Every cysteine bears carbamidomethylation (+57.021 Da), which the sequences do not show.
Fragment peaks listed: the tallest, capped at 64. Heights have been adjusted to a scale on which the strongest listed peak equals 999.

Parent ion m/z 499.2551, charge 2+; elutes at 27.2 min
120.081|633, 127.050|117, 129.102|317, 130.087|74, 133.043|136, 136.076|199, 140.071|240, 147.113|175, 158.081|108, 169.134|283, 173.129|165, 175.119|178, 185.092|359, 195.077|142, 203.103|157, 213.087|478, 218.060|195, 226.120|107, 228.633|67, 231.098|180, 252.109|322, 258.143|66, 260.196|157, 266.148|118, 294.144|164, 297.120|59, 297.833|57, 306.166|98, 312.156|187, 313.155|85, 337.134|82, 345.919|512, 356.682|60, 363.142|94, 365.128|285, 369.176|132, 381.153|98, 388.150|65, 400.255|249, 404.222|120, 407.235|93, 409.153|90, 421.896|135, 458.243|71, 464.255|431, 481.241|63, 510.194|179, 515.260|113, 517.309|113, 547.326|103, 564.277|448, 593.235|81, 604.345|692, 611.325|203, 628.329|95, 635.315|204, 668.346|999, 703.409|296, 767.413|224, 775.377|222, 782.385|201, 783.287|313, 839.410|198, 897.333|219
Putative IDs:
  ETVGFGM[Oxidation]LK: firm
Molecular formula: C44H72N10O14S; Explained intensity: 43%; Bond coverage: 7 of 8; Source protein: Ragulator complex protein LAMTOR2 (LAMTOR2, Q9Y2Q5); Residues: 97-105; Protein's organism: Homo sapiens; Order not shown by the fragments: E1-T2
Matched peaks:
120.081: imm F
129.102: y1-H2O
130.087: y1-NH3
147.113: y1
203.103: a2
213.087: b2-H2O
231.098: b2
260.196: y2
306.166: y5++
312.156: b3-H2O
369.176: b4-H2O
400.255: y4-CH4SO
407.235: y3
409.153: GFGM[Oxidation] internal
464.255: y4
547.326: y5-CH4SO
604.345: y6-CH4SO
611.325: y5
668.346: y6
767.413: y7

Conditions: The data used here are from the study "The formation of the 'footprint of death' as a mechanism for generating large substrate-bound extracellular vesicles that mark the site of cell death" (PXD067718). The sample derives from Homo sapiens. Sample conditions: strain: A431; treatment: BH3-mimetic cocktail (ABT-737 plus S63845); dose: 2.5 µM ABT-737, 0.5 µM S63845. Protein digestion was performed with trypsin. MS/MS on Orbitrap Eclipse, fragmentation by HCD.